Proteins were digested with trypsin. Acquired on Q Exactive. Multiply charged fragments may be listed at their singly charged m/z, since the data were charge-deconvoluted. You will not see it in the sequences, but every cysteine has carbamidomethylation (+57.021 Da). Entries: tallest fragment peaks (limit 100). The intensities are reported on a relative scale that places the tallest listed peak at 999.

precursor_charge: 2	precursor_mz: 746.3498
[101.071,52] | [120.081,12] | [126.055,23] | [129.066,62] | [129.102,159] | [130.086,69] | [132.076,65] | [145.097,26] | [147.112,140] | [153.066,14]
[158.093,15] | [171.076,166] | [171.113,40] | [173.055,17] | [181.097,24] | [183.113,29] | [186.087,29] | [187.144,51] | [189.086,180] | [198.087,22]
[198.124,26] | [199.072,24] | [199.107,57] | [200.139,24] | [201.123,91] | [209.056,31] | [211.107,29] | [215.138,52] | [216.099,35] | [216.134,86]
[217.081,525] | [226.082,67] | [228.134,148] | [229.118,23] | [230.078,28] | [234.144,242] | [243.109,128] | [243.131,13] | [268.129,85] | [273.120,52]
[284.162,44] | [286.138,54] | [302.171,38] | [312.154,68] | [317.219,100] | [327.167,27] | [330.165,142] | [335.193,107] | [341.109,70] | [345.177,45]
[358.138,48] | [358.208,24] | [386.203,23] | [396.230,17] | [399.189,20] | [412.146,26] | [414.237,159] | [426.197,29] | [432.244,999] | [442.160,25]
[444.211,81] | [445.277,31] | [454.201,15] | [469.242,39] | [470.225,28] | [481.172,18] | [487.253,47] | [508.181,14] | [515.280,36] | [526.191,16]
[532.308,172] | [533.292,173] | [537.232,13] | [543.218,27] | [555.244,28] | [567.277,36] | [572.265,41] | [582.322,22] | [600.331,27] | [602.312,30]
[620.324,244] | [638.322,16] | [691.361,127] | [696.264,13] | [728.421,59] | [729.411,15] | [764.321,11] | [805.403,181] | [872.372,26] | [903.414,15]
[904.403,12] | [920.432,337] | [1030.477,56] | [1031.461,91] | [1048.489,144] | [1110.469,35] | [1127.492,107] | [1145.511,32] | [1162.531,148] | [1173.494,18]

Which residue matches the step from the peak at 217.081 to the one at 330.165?
It works out to 113.084, which fits leucine or isoleucine (L/I) (residue mass 113.084).

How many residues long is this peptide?
Residue count: 14.

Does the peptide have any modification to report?
No.

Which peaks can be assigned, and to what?
147.112: y1 +K
234.144: y2 +S
335.193: y3 +T
432.244: y4 +P
533.292: y5 +T
620.324: y6 +S
691.361: y7 +A
805.403: y8 +N
920.432: y9 +D
1048.489: y10 +Q
1162.531: y11 +N
217.081: b2 +TD
330.165: b3 +I
444.211: b4 +N
572.265: b5 +Q
872.372: b8 +DNA
129.102: y1-18
130.086: y1-17
216.134: y2-18
414.237: y4-18
515.280: y5-18
602.312: y6-18
1030.477: y10-18
1031.461: y10-17
1145.511: y11-17
199.072: b2-18
312.154: b3-18
426.197: b4-18
555.244: b5-17
189.086: a2
302.171: a3
158.093: int NA-28
171.113: int TP-28
181.097: int TP-18
186.087: int NA
199.107: int TP
200.139: int IN-28
201.123: int DI-28
228.134: int IN
229.118: int DI
230.078: int DN
243.109: int NQ
268.129: int STP-18
273.120: int NAS
286.138: int STP
358.138: int NQD
101.071: imm Q

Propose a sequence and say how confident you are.
TDINQDNASTPTSK, confident, 99%